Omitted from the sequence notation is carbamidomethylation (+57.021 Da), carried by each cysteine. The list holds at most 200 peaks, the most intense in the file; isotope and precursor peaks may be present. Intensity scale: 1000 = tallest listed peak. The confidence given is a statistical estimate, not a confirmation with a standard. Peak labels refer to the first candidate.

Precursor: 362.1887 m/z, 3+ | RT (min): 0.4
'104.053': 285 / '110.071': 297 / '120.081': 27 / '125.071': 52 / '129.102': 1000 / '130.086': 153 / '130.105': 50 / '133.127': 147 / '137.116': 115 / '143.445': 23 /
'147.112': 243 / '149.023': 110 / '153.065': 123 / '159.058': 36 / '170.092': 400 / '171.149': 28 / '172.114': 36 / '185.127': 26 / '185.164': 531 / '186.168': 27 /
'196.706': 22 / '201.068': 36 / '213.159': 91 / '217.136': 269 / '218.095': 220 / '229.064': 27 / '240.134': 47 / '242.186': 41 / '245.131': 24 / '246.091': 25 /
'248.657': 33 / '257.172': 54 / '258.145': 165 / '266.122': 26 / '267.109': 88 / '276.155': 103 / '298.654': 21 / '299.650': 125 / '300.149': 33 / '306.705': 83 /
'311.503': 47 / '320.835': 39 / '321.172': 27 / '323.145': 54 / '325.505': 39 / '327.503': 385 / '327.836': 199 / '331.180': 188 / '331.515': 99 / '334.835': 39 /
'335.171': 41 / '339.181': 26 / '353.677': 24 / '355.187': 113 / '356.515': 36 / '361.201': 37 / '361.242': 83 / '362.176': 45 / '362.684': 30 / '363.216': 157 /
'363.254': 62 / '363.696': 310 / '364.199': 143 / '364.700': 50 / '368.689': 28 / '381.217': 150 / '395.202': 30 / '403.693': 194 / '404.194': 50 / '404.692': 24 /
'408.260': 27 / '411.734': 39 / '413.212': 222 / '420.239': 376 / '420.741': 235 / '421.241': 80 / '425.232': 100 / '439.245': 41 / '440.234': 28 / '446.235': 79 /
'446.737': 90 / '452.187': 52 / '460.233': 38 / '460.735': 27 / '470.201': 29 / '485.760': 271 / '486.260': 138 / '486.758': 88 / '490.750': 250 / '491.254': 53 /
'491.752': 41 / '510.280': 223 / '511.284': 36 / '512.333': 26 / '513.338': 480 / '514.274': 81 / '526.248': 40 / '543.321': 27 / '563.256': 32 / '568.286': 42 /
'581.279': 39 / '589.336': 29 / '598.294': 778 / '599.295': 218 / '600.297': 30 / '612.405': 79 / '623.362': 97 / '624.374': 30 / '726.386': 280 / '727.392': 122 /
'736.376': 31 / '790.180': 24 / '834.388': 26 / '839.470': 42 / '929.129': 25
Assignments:
147.112: y1
276.155: y2
413.212: y3
598.294: y5
299.650: y5++
726.386: y6
839.470: y7
420.239: y7++
485.760: y8++
246.091: b2
129.102: y1-H2O
130.086: y1-NH3
258.145: y2-H2O
395.202: y3-H2O
355.187: y6-NH3++
229.064: b2-NH3
218.095: a2
331.180: a3
356.515: prec-NH3+++
323.145: internal-GQH
452.187: internal-GQHE
104.053: imm. M
110.071: imm. H
130.105: y1-H2O isotope
300.149: y5++ isotope
420.741: y7++ isotope
421.241: y7++ 2nd isotope
486.260: y8++ isotope
486.758: y8++ 2nd isotope
599.295: y5 isotope
600.297: y5 2nd isotope
727.392: y6 isotope
Best hit: NMLKGQHEK, probability 99%
Molecular formula: C45H77N15O14S; Precursor mass error: -4.8 ppm; Intensity explained: 46%; Protein: PC4 and SFRS1-interacting protein (PSIP1, O75475); Precursor neutral mass: 1083.544 Da; Residues whose order the peaks leave open: G5-Q6

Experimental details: The biological material was derived from Homo sapiens. The sample: extract: whole proteome; method: triplex SILAC (light/medium/heavy), basic reversed-phase fractionation, Q Exactive; silac mix: light lenalidomide 1 uM, medium lenalidomide 10 uM, heavy DMSO; fraction: 12. Digestion enzyme: trypsin. The fragmentation method was HCD.